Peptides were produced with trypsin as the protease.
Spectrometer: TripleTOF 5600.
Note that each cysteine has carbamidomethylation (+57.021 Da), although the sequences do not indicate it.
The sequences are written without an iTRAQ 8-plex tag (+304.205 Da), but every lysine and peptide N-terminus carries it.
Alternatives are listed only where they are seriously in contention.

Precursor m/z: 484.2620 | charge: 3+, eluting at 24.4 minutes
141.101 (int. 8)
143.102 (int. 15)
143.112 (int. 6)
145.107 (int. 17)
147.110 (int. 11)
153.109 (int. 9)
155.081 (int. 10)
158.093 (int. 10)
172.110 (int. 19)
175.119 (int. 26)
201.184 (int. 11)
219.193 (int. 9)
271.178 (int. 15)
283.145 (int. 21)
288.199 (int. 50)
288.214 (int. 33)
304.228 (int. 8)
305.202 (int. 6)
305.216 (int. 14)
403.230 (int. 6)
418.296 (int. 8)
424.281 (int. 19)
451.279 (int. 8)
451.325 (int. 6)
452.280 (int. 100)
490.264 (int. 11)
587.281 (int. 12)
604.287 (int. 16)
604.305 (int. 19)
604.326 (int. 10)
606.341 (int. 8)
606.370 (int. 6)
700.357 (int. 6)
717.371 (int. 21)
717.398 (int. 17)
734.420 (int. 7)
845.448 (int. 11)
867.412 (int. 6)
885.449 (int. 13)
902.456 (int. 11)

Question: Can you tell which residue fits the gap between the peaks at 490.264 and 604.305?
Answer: The interval measures 114.041 and matches asparagine (N), residue mass 114.043.

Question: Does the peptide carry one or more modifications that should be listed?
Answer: No reportable modification.

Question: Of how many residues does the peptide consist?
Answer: 10 residues.

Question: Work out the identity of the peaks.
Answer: {"y1 +R": 175.119, "y2 +L": 288.199, "y3 +D": 403.230, "y4 +S": 490.264, "y5 +N": 604.305, "y6 +L": 717.398, "y7 +Q": 845.448, "y8 +G": 902.456, "b1 +F": 452.280, "b4 +PGQ": 734.420, "y1-NH3": 158.093, "y2-NH3": 271.178, "y5-NH3": 587.281, "y6-NH3": 700.357, "y8-NH3": 885.449, "a1": 424.281, "PG internal": 155.081}

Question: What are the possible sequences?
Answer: FPGQLNSDLR (0.99)

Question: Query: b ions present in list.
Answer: b1 and b4.

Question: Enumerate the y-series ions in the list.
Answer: y1, y2, y3, y4, y5, y6, y7 and y8.

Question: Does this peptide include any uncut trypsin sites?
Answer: Zero missed sites.

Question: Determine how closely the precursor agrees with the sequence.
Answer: Since the calculated m/z is 484.2700, the error works out to -16.6 ppm.